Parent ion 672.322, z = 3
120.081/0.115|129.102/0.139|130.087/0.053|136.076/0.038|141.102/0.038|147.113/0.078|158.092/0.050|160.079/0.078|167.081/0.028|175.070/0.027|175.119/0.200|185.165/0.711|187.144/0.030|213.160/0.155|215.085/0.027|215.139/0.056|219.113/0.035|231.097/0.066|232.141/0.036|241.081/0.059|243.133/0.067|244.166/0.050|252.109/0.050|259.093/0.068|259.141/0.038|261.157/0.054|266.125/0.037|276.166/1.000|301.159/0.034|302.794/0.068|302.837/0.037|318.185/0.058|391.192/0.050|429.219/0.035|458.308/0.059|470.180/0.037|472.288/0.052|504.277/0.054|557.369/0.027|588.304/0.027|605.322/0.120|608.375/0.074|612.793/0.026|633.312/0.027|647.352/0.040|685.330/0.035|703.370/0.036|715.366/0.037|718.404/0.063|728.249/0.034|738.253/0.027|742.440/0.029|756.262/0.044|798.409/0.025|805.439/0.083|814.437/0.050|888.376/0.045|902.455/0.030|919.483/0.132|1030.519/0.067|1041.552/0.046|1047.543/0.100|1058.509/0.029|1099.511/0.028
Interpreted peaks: y_1 175.12 | y_2 276.17 | y_3 391.19 | y_4 504.28 | y_5 605.32 | y_6 718.40 | y_7 805.44 | y_8 919.48 | y_9 1047.54 | b_2 213.16 | y_1-NH3 158.09 | y_2-NH3 259.14 | y_5-NH3 588.30 | y_8-NH3 902.46 | y_9-NH3 1030.52 | a_2 185.17 | LT-CO internal 187.14 | LT internal 215.14 | EE-CO internal 231.10 | EE-H2O internal 241.08 | IE internal 243.13 | NH internal 252.11 | EE internal 259.09 | HQ internal 266.13
ID: VIEEMDNHQNSLTLDTR
ID confidence: very high, 99%
Elemental formula: C82H135N25O32S
Theoretical neutral mass: 2013.9426 Da
Cleavages seen: 10 of 16
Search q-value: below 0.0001
From protein: Bifunctional purine biosynthesis protein PurH (purH, B4EYT2)
Residues: 156-172
Residues the ladder does not order: V1-I2, E3-H8

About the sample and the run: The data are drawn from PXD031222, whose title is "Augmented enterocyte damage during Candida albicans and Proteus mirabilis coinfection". The study covers Candida albicans and Proteus mirabilis HI4320. Recorded for this sample: strain: HI4320; medium: KBM cell culture medium; treatment: none (unconditioned medium); time: 5 h. Digestion: trypsin. Which instrument? Q Exactive HF.